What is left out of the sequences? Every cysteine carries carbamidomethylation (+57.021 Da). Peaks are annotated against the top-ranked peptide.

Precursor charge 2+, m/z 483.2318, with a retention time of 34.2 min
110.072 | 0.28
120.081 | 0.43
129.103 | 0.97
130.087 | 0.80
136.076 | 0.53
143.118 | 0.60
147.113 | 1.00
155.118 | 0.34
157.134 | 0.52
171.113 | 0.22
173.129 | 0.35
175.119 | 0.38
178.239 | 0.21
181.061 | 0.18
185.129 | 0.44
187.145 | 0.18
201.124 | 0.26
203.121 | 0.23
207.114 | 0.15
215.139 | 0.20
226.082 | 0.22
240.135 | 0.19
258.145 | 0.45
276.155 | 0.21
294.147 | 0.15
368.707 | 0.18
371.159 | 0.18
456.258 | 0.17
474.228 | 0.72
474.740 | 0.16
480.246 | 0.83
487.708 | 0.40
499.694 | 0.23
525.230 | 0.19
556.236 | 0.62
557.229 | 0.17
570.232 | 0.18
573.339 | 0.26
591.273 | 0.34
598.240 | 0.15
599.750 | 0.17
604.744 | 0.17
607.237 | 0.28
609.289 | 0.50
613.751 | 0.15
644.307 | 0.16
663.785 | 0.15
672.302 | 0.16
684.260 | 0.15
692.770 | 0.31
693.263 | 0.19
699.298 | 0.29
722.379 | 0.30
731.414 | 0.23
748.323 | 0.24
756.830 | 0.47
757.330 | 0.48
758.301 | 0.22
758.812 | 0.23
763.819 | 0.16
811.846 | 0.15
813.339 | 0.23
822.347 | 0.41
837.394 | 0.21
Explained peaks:
  147.113 y1
  276.155 y2
  480.246 y4
  609.289 y5
  722.379 y6
  837.394 y7
  129.103 y1-18
  130.087 y1-17
  258.145 y2-18
  591.273 y5-18
  226.082 b2-18
  525.230 b5-18
  672.302 b6-18
  474.228 precursor-18^2+
  120.081 imm F
Proposed sequence: QDLEGFEK
Match probability: 99%
Modifications: none; Molecular formula: C42H64N10O16; Calculated monoisotopic mass: 964.4502 Da; Precursor error: -1.2 ppm; Backbone bonds with an ion: 6 of 7

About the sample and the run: The material is from Moorella thermoacetica ATCC 39073. The digestion used trypsin. The fragmentation method was HCD, and the measurements were made on Orbitrap Fusion Lumos.